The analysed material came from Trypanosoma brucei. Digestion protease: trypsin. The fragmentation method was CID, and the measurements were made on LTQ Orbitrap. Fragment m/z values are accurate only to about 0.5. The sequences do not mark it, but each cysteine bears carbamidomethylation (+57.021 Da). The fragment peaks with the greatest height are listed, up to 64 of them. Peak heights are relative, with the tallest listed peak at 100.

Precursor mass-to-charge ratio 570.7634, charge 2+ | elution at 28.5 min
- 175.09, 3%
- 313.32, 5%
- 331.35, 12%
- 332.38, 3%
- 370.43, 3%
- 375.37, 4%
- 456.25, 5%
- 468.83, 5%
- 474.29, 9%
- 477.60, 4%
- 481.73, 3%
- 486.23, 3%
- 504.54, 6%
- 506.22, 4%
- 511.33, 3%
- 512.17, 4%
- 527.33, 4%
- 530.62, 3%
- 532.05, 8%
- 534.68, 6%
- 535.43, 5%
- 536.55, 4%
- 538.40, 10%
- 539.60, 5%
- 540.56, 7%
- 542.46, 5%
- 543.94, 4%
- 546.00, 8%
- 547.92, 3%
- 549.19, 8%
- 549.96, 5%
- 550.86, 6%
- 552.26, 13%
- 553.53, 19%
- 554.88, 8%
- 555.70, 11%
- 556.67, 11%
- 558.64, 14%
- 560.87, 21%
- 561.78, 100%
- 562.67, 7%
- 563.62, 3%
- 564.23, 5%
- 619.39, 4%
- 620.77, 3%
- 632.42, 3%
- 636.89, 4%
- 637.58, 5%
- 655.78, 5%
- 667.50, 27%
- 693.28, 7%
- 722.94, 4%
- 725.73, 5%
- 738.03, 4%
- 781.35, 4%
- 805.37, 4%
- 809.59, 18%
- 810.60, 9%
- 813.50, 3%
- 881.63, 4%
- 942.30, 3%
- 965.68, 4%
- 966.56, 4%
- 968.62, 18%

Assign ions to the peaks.
b5 = 474.29, y4 = 504.54, parent-H2O++ = 561.78, b6-H2O = 619.39, b6 = 637.58, y5 = 667.50, a8 = 809.59, y7 = 881.63, y8 = 968.62

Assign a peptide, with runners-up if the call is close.
TASDVYEAER
Certainty: 99%

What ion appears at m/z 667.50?
m/z 667.50, ion y5, the last 5 residues (YEAER), charge 1+.

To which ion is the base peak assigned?
At m/z 561.78: parent-H2O++, corresponding to the whole peptide after loss of water.

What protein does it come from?
Pentacotripeptide-repeat region of PRORP domain-containing protein (Tb09.211.3720, Q38DD7), residues 302 to 311.

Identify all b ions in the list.
b5 and b6.